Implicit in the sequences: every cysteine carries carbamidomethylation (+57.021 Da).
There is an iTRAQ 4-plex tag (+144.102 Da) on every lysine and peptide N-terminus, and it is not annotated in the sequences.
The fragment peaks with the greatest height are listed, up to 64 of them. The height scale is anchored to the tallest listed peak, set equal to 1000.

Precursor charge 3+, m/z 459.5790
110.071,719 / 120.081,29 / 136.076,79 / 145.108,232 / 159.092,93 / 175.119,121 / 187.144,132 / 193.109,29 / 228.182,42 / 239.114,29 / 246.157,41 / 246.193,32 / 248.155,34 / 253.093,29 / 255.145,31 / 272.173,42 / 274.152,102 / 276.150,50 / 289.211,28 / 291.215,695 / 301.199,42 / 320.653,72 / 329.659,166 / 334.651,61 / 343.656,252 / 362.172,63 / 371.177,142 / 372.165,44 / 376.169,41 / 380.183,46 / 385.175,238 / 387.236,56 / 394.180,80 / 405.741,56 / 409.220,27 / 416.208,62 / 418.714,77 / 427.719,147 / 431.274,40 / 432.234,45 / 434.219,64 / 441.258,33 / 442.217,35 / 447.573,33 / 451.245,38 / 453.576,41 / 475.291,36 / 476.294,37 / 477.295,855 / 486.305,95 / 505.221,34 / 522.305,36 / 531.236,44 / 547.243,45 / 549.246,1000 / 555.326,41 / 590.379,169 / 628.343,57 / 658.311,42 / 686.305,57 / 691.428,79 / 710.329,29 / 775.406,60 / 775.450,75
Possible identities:
1. MGTDHTIWK (0.99)
Mods: only the fixed ones
Molecular formula: C56[13C]6H97N15[15N]2O16S
Matched intensity: 67%
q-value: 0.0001
Observed mass: 1375.715 Da
Order taken from the database: G2-T3
Peaks accounted for:
ion	m/z
imm H	110.07
tag ion	145.11
imm W	159.09
internal HT	239.11
a1	248.16
internal DH	253.09
b1	276.15
y1	291.22
b5-H2O++	334.65
b5++	343.66
b6-H2O++	385.18
b6++	394.18
y5-H2O++	405.74
b3-H2O	416.21
b3	434.22
precursor-H2O+++	453.58
y2	477.30
b4-H2O	531.24
b4	549.25
y3	590.38
a5	658.31
b5	686.31
y4	691.43

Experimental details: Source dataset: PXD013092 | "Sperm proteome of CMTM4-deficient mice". organism=Mus musculus. The protease used was trypsin. Acquired on Q Exactive.